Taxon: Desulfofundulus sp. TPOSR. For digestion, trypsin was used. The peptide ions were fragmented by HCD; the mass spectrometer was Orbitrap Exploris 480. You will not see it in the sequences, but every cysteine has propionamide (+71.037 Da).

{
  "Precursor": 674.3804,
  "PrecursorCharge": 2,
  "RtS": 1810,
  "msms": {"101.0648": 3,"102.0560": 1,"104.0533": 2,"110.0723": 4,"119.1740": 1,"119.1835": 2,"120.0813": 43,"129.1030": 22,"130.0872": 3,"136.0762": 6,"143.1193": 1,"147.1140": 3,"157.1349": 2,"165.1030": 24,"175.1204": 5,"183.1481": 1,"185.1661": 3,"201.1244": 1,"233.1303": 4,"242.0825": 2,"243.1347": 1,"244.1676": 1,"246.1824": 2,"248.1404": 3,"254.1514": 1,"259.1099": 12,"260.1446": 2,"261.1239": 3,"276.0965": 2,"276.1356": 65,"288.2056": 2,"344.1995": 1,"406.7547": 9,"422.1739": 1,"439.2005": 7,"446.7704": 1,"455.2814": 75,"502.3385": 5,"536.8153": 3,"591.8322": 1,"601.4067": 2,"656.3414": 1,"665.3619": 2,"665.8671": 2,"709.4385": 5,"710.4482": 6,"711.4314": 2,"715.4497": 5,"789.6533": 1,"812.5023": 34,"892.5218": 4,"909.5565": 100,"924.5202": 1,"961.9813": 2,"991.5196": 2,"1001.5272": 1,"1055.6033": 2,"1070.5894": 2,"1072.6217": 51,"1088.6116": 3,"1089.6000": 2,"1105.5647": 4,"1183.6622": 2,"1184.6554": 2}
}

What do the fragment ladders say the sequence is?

The precursor sits at m/z 674.3804 with charge 2+, so the neutral mass is 1346.746 Da.

The y series goes from the C-terminus, and its starting value is water plus a proton (19.018):
y1 175.1204: +156.1026 = R
y2 288.2056: +113.0852 = L/I
y4 502.3385: +214.1329 = a gap that may be L/I + T (this step gives no order)
y5 601.4067: +99.0682 = V
y6 715.4497: +114.0430 = N
y7 812.5023: +97.0526 = P
y8 909.5565: +97.0542 = P
y9 1072.6217: +163.0652 = Y
Subtract the last y ion from the whole peptide (MH+): 275.13 = a gap that may be F + Q, or K + M(+15.99) (this step gives no order)

b ladder from the N-terminus, baseline proton = 1.007:
b2 276.1356: +275.1283 = a gap that may be F + Q, or K + M(+15.99) (this step gives no order)
b3 439.2005: +163.0649 = Y

Together the steps give (275.1283 Da)YPPNV(214.1329 Da)LR, with each open stretch written as its mass. L stands for leucine or isoleucine, which have the same mass.

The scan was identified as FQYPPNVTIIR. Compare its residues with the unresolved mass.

275.1283 = FQ (calculated 275.127)
214.1329 = TI (calculated 214.132)
Total: 1346.735 Da calculated, 1346.746 Da from the precursor.

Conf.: very high, 99%
Ion assignments:
y8: 909.5565
y8++: 455.2814
b2: 276.1356
y9: 1072.6217
immonium F: 120.0813
y7: 812.5023
b2-NH3: 259.1099
y7++: 406.7547
b3: 439.2005
immonium Y: 136.0762
y4: 502.3385
y1: 175.1204
y6: 715.4497
y8-NH3: 892.5218
internal YP-CO: 233.1303
internal YP: 261.1239
a2: 248.1404
y9++: 536.8153
y5: 601.4067
y2: 288.2056
y9-NH3: 1055.6033
y10-NH3 isotope: 1184.6554
y10-NH3: 1183.6622
parent-NH3++: 665.8671
y10-H2O++: 591.8322
y8-NH3++: 446.7704
internal VT: 201.1244
b3-NH3: 422.1739